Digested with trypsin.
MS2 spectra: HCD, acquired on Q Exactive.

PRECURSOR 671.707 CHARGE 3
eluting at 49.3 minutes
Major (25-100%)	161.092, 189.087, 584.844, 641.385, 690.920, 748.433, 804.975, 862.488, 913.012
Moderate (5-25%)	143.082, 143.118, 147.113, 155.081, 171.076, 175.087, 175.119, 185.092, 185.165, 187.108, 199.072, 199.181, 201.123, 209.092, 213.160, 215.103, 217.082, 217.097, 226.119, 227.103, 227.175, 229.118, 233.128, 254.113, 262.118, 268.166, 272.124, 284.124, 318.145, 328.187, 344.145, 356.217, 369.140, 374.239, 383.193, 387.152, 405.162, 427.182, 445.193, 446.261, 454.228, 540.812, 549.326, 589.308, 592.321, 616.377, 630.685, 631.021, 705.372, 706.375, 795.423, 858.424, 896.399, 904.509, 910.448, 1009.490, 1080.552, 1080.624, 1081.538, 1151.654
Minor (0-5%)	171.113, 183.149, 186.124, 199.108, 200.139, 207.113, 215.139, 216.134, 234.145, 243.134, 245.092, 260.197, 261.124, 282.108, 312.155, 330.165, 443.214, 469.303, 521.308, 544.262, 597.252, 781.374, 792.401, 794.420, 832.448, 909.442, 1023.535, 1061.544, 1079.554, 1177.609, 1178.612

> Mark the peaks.
y1 175.12, y5 616.38, y9^2 549.33, y10^2 584.84, y11^2 641.39, y12^2 690.92, y13^2 748.43, y14^2 804.98, y15^2 862.49, y16^2 913.01, b2 189.09, b4 405.16, y3-H2O^2 186.12, y9-NH3 1080.62, y9-NH3^2 540.81, y10-NH3 1151.65, b2-H2O 171.08, b3-H2O 272.12, b4-H2O 387.15, a2 161.09, int. VI-CO 185.17, int. DV-CO 187.11, int. TD-H2O 199.07, int. DL-CO 201.12, int. VI 213.16, int. DV 215.10, int. LT 215.14, int. TD 217.08, int. DL 229.12, int. TDL-H2O 312.16, int. LDV 328.19, int. TDL 330.17, int. DLD 344.15, int. DLDV 443.21, int. TDLD 445.19

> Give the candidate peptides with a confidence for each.
STTDLDVIAPIRDLNLTR
ID confidence: secure, 99%

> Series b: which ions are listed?
b2 and b4.